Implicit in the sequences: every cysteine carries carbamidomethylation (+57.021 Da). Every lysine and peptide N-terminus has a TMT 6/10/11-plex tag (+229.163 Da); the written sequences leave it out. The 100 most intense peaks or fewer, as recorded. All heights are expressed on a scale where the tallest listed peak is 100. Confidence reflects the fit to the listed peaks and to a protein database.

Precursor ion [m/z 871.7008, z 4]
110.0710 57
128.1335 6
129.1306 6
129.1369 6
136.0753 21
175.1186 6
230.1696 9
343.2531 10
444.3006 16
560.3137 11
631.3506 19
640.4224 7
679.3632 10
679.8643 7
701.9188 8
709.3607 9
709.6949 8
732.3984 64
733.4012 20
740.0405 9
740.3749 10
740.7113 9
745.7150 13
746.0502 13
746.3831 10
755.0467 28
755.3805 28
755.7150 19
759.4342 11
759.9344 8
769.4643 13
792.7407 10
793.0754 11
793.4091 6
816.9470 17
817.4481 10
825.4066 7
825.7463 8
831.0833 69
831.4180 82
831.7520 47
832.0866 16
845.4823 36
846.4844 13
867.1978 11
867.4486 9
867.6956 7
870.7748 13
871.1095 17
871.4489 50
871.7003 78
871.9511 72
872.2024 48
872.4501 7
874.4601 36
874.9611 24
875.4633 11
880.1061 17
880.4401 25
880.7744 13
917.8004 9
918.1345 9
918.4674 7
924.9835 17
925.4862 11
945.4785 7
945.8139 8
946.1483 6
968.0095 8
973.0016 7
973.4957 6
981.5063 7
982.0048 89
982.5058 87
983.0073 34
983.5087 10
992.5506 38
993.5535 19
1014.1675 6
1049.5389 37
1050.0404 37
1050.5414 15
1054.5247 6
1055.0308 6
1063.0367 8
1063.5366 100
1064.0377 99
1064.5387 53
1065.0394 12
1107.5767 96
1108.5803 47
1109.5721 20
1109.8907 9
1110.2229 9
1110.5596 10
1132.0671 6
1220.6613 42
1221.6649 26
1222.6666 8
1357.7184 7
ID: LTPVEFEKDDDTNYHIDFITAASNLR via the M+1 peak
Est. probability: 99%
Lower-ranked matches: nothing close
Elemental formula: C150[13C]8H242N36[15N]2O50
Calculated monoisotopic mass: 3481.7771 Da
Observed mass: 3482.774 Da (M+1 peak)
Residues the ladder does not order: P3-V4, F6-K8, A22-L25
Marked peaks: y1 +R (175.1186); y5 (560.3137); y6 +A (631.3506); y7 +T (732.3984); y8 +I (845.4823); y9 +F (992.5506); y10 +D (1107.5767); y11 +I (1220.6613); y12 +H (1357.7184); y12++ (679.3632); b1 +L (343.2531); b2 +T (444.3006); b4 +PV (640.4224); b5 +E (769.4643); b8++ +FEK (701.9188); b9++ +D (759.4342); b10++ +D (816.9470); b11++ +D (874.4601); b12++ +T (924.9835); b13++ +N (982.0048); b14++ +Y (1063.5366); b15++ +H (1132.0671); b15+++ (755.0467); b16+++ +I (792.7407); b17+++ +D (831.0833); b18+++ +F (880.1061); b19+++ +I (917.8004); b13-H2O++ (973.0016); b14-H2O++ (1054.5247); parent-NH3++++ (867.1978); parent++++ (871.4489); imm(H) (110.0710); imm(Y) (136.0753); intact tag (230.1696); reporter (128.1335); reporter (129.1306); reporter (129.1369); y12++ 13C (679.8643); y7 13C (733.4012); b15+++ 13C (755.3805); b15+++ 13C2 (755.7150); b9++ 13C (759.9344); b16+++ 13C (793.0754); b16+++ 13C2 (793.4091); b10++ 13C (817.4481); b17+++ 13C (831.4180); b17+++ 13C2 (831.7520); b17+++ 13C3 (832.0866); y8 13C (846.4844); parent-NH3++++ 13C (867.4486); parent-NH3++++ 13C2 (867.6956); parent++++ 13C (871.7003); parent++++ 13C2 (871.9511); parent++++ 13C3 (872.2024); b11++ 13C (874.9611); b11++ 13C2 (875.4633); b18+++ 13C (880.4401); b18+++ 13C2 (880.7744); b19+++ 13C (918.1345); b19+++ 13C2 (918.4674); b12++ 13C (925.4862); b13-H2O++ 13C (973.4957); b13++ 13C (982.5058); b13++ 13C2 (983.0073); b13++ 13C3 (983.5087); y9 13C (993.5535); b14-H2O++ 13C (1055.0308); b14++ 13C (1064.0377); b14++ 13C2 (1064.5387); b14++ 13C3 (1065.0394); y10 13C (1108.5803); y11 13C (1221.6649); y11 13C2 (1222.6666)

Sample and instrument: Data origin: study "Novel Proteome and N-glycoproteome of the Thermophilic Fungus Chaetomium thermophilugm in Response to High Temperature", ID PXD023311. Sampled organism(s): Thermochaetoides thermophila. Experimental condition: strain: CGMCC 3.17990; material: mycelium; medium: CCM medium; time: 3 days growth; temperature: 30, 50 and 55 °C mixed in one TMT set; fraction: 1. Cleaved with trypsin. Run on Q Exactive Plus, fragmented with HCD.